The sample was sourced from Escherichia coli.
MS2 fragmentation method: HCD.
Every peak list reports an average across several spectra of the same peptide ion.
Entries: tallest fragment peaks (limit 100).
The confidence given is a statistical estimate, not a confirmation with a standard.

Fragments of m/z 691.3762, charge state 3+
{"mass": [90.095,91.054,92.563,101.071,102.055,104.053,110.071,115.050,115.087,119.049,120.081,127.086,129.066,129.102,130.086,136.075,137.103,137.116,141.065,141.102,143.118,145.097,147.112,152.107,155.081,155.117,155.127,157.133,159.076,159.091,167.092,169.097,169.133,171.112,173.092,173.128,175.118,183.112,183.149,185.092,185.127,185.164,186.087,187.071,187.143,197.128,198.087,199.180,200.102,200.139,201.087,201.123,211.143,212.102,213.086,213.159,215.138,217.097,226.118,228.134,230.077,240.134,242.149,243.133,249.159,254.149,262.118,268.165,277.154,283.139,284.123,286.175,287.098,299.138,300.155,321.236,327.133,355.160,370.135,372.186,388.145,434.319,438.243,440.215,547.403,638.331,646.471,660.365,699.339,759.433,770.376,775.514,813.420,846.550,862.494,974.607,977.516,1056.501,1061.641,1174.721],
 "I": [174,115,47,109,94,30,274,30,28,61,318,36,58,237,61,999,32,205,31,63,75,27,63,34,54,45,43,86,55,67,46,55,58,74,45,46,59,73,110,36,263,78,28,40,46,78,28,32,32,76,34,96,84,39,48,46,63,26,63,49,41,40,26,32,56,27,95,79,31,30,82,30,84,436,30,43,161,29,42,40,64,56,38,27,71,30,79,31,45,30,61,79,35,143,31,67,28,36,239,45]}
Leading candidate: YYLATGGGDISQAEVLLK(+8.01)R(+10.01)
Confidence: 99%
Alternatives: n/a
PTMs: a heavy SILAC label on K18 and a heavy SILAC label on R19 | Elemental formula: C80[13C]12H148N18[15N]6O29 | Matched intensity: 39% | Bonds covered: 12 of 18 | Protein: Modulator of FtsH protease HflC (hflC, P0ABC3) | Position in protein: 103-121 | Species: Escherichia coli
Marked peaks: 185.127 y(1) +R(+10.01); 321.236 y(2) +K(+8.01); 434.319 y(3) +L; 547.403 y(4) +L; 646.471 y(5) +V; 775.514 y(6) +E; 846.550 y(7) +A; 974.607 y(8) +Q; 1061.641 y(9) +S; 1174.721 y(10) +I; 327.133 b(2) +YY; 440.215 b(3) +L; 299.138 a(2); 230.077 internal GGD; 268.165 internal LAT-H2O; 286.175 internal LAT; 287.098 internal GGGD; 300.155 internal AEV; 101.071 imm. Q; 102.055 imm. E; 136.075 imm. Y